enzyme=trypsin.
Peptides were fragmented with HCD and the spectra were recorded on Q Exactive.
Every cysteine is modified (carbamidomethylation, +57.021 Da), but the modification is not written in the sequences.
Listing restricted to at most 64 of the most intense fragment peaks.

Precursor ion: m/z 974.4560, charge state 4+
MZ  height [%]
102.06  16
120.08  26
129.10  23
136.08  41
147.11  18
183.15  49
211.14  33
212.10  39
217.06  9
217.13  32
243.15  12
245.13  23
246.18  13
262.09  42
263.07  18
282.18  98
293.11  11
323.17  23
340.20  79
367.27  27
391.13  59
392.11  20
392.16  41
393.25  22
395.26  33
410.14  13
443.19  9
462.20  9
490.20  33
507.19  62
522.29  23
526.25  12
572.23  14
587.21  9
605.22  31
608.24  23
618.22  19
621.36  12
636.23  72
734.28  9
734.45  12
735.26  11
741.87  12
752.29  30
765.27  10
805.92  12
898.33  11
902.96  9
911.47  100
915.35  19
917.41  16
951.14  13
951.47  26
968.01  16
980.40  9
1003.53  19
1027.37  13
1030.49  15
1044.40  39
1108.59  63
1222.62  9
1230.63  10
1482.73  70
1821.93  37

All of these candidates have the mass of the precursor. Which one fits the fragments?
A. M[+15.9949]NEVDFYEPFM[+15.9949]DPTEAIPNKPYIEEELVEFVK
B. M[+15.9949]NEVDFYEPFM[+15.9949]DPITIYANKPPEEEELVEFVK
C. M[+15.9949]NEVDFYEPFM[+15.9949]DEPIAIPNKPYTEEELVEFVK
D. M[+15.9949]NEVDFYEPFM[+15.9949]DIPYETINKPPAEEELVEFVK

Answer: C
Matched b and y ion counts: 15 for A, 15 for B, 24 for C and 15 for D.

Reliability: almost certain, 99%
Matched peaks:
147.11 y1
246.18 y2
393.25 y3
522.29 y4
621.36 y5
734.45 y6
1222.62 y10
1482.73 y12
741.87 y12(2+)
805.92 y13(2+)
1821.93 y15
911.47 y15(2+)
968.01 y16(2+)
1003.53 y17(2+)
1108.59 y19(2+)
1230.63 y21(2+)
951.14 y24(3+)
262.09 b2
391.13 b3
490.20 b4
605.22 b5
752.29 b6
915.35 b7
1044.40 b8
129.10 y1-H2O
902.96 y15-NH3(2+)
587.21 b5-H2O
734.28 b6-H2O
735.26 b6-NH3
898.33 b7-NH3
980.40 b8-CH4SO
1027.37 b8-NH3
462.20 a4
183.15 int. PI-CO
211.14 int. PI
212.10 int. PN
217.13 int. PF-CO
243.15 int. NK
245.13 int. PF
263.07 int. M[+15.9949]D
282.18 int. PIA
293.11 int. YE
340.20 int. PNK
392.11 int. M[+15.9949]DE
392.16 int. PFM[+15.9949]
395.26 int. PIAI
410.14 int. FM[+15.9949]D
507.19 int. PFM[+15.9949]D
636.23 int. PFM[+15.9949]DE
102.06 immonium E
120.08 immonium F
136.08 immonium Y
951.47 y24(3+) iso1